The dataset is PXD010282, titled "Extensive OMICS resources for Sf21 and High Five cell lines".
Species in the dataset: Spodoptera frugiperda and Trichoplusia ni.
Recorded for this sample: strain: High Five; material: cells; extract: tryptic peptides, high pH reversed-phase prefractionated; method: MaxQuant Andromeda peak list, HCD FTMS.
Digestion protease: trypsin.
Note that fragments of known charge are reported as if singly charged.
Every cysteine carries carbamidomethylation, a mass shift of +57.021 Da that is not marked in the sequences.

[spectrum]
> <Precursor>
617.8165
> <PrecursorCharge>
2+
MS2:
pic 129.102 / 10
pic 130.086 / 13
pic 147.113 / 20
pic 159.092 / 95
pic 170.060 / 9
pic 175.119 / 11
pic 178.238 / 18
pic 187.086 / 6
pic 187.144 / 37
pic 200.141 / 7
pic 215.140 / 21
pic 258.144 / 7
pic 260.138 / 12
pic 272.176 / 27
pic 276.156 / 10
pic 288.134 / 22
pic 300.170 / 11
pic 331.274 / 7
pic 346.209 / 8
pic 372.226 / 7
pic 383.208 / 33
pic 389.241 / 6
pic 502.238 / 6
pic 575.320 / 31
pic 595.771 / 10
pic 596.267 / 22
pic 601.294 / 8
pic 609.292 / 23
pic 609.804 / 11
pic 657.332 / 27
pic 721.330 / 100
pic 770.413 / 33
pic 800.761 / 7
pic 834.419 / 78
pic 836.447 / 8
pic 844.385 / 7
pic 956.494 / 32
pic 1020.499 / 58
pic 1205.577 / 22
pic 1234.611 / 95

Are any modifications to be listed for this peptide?
Yes. To be listed: oxidation on M7.

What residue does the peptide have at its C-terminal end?
It is lysine (K).

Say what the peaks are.
129.102: y1-H2O
130.086: y1-NH3
147.113: y1
159.092: imm W
187.144: a2
215.140: b2
258.144: y2-NH3
260.138: internal TW-CO
272.176: internal WL-CO
288.134: internal TW
300.170: internal WL
346.209: y3
383.208: b3-H2O
502.238: y8-NH3++
657.332: y6-CH4SO
721.330: y6
770.413: y7-CH4SO
834.419: y7
956.494: y8-CH4SO
1020.499: y8

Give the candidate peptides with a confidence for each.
{"LTWLNNM[Oxidation]AQK": "firm"}

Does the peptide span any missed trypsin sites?
None present.

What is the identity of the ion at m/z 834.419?
The ion y7 gives the peak at m/z 834.419; it corresponds to the last 7 residues (LNNMAQK), charge 1+.

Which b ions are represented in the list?
b2.